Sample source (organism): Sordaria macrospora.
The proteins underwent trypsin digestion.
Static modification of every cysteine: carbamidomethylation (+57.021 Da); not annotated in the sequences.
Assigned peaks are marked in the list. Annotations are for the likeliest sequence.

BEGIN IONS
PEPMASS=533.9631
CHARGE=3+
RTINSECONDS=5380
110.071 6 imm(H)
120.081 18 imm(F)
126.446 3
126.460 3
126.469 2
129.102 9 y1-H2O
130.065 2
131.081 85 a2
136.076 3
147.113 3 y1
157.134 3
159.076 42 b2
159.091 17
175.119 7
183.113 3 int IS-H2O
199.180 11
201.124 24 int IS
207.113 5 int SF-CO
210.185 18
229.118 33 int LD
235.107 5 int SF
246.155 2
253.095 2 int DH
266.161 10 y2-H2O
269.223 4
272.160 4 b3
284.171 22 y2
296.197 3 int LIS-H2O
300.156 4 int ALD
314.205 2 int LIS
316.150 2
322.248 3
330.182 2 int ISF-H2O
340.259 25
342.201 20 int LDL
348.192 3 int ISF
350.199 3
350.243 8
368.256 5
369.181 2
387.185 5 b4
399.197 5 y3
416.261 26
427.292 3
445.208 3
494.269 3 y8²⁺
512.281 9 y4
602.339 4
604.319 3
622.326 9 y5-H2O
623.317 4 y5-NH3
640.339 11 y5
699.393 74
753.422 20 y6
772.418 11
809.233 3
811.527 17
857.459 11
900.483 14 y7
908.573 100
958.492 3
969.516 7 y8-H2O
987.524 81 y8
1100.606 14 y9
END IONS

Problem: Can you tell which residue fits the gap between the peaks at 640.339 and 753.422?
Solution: Difference 113.083, in line with leucine or isoleucine (L/I) (residue mass 113.084).

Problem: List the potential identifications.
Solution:
1. SALDLISFLQLDHK [99%]

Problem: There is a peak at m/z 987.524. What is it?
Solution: Peak m/z 987.524 -> y8: the last 8 residues (SFLQLDHK), charge 1+.

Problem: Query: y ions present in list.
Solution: y1, y2, y3, y4, y5, y6, y7, y8 and y9.

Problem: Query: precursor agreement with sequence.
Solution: Taking 533.9629 as the calculated m/z, the error equals +0.4 ppm.